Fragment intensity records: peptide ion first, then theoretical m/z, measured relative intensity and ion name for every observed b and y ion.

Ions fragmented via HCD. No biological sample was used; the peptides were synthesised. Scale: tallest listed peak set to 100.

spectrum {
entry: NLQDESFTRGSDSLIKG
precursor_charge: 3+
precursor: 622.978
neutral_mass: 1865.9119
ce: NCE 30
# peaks
204.1343 [67] "y2"
228.1343 [39] "b2"
317.2183 [10] "y3"
356.1928 [10] "b3"
517.3344 [12] "y5"
590.8196 [17] "y11^2"
634.3357 [24] "y12^2"
698.8570 [23] "y13^2"
756.3704 [70] "y14^2"
820.3997 [100] "y15^2"
876.9418 [7] "y16^2"
}

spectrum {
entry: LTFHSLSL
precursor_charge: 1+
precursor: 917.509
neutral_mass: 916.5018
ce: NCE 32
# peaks
215.1390 [6] "b2"
219.1339 [8] "y2"
499.2664 [65] "b4"
556.3090 [50] "y5"
586.2984 [100] "b5"
699.3824 [45] "b6"
703.3774 [14] "y6"
786.4145 [29] "b7"
804.4250 [13] "y7"
}

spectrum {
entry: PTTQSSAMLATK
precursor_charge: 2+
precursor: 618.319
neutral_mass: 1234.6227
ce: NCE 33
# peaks
147.1128 [100] "y1"
199.1077 [80] "b2"
248.1605 [33] "y2"
300.1554 [19] "b3"
319.1976 [21] "y3"
428.2140 [16] "b4"
432.2816 [26] "y4"
563.3221 [14] "y5"
721.3913 [15] "y7"
808.4233 [73] "y8"
936.4819 [41] "y9"
1037.5295 [68] "y10"
}

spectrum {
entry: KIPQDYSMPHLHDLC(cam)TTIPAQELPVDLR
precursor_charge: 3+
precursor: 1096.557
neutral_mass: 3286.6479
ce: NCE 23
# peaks
175.1190 [7] "y1"
242.1863 [6] "b2"
288.2030 [37] "y2"
569.3168 [13] "y10^2"
582.3246 [6] "b5"
599.3511 [12] "y5"
625.8588 [5] "y11^2"
781.8746 [9] "b13^2"
838.4167 [8] "b14^2"
841.4778 [5] "y7"
918.4320 [6] "b15^2"
963.4604 [7] "b8"
969.5364 [5] "y8"
989.5068 [9] "y17^2"
1019.4797 [10] "b17^2"
1076.0217 [59] "b18^2"
1137.6262 [100] "y10"
1163.1046 [17] "y20^2"
1224.0959 [7] "b21^2"
1250.7103 [4] "y11"
1310.6561 [5] "b11"
1345.1593 [7] "b23^2"
1353.6726 [7] "y23^2"
1452.8057 [8] "y13"
1500.7333 [16] "b26^2"
1523.7417 [32] "y26^2"
1612.8363 [5] "y14"
}

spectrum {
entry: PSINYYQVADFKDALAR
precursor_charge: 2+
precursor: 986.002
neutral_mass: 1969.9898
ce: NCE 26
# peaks
175.1190 [11] "y1"
185.0921 [12] "b2"
246.1561 [10] "y2"
298.1761 [10] "b3"
359.2401 [3] "y3"
412.2191 [32] "b4"
430.2773 [36] "y4"
545.3042 [24] "y5"
575.2824 [37] "b5"
673.3992 [11] "y6"
738.3457 [21] "b6"
780.3963 [15] "y13^2"
820.4676 [49] "y7"
837.4177 [44] "y14^2"
866.4043 [23] "b7"
893.9598 [37] "y15^2"
935.4945 [38] "y8"
937.4758 [34] "y16^2"
965.4727 [30] "b8"
1006.5316 [100] "y9"
1036.5098 [15] "b9"
1105.6000 [57] "y10"
1151.5367 [17] "b10"
1233.6586 [55] "y11"
1396.7219 [56] "y12"
1541.7271 [11] "b13"
1559.7853 [13] "y13"
1673.8282 [8] "y14"
}

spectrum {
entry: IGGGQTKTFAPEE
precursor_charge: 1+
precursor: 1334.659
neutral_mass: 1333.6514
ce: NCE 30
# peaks
285.1557 [2] "b4"
374.1558 [8] "y3"
413.2143 [11] "b5"
445.1929 [2] "y4"
514.2620 [14] "b6"
642.3569 [27] "b7"
743.4046 [36] "b8"
821.4039 [11] "y7"
890.4730 [38] "b9"
922.4517 [7] "y8"
961.5101 [100] "b10"
1058.5629 [2] "b11"
1187.6055 [6] "b12"
1221.5746 [3] "y12"
}

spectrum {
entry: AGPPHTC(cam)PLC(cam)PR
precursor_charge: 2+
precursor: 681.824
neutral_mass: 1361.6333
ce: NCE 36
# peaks
129.0659 [2] "b2"
175.1190 [23] "y1"
226.1186 [17] "b3"
272.1717 [13] "y2"
323.1714 [2] "b4"
432.2024 [2] "y3"
460.2303 [8] "b5"
520.7419 [32] "y8^2"
569.2682 [30] "y9^2"
617.7946 [58] "y10^2"
642.3392 [44] "y5"
646.3054 [11] "y11^2"
802.3698 [49] "y6"
903.4175 [80] "y7"
1040.4764 [44] "y8"
1137.5292 [100] "y9"
}